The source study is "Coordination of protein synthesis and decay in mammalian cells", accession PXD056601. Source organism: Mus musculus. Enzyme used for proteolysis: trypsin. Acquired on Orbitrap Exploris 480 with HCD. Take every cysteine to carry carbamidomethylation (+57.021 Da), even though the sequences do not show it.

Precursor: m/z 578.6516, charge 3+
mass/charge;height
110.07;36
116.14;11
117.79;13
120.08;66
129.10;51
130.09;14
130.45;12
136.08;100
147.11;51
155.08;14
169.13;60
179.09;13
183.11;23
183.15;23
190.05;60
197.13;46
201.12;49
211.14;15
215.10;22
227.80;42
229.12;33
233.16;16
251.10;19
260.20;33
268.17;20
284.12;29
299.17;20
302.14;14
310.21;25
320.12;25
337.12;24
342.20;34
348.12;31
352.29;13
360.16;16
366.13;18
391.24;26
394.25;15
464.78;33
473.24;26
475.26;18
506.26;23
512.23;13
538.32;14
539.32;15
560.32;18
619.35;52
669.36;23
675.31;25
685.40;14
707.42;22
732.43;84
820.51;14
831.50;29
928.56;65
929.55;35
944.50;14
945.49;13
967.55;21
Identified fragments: [(129.10, "y1-18"), (130.09, "y1-17"), (136.08, "imm(Y)"), (147.11, "y1"), (201.12, "a2"), (229.12, "b2"), (260.20, "y2"), (284.12, "int VDS-18"), (302.14, "int VDS"), (310.21, "int LPV"), (342.20, "int ILD"), (348.12, "int DSY-18"), (360.16, "int LDM"), (366.13, "int DSY"), (391.24, "y3"), (464.78, "y8^2+"), (473.24, "int ILDM"), (506.26, "y4"), (512.23, "b5-18"), (538.32, "int PVILD"), (619.35, "y5"), (669.36, "int PVILDM"), (732.43, "y6"), (831.50, "y7"), (928.56, "y8")]
Proposed peptides:
1. EVVDSYLPVILDMIK | 99%
Modifications: none
Elemental formula: C80H132N16O24S
Theoretical neutral mass: 1732.9321 Da
Error: +0.5 ppm
Share of listed intensity explained: 52%
Backbone bonds with an ion: 9 of 14
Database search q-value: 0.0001
Source protein: Prosaposin (Psap, Q61207)
Species: Mus musculus
Neutral mass: 1732.933 Da
Stretches of unproven order: E1-V2, V3-L7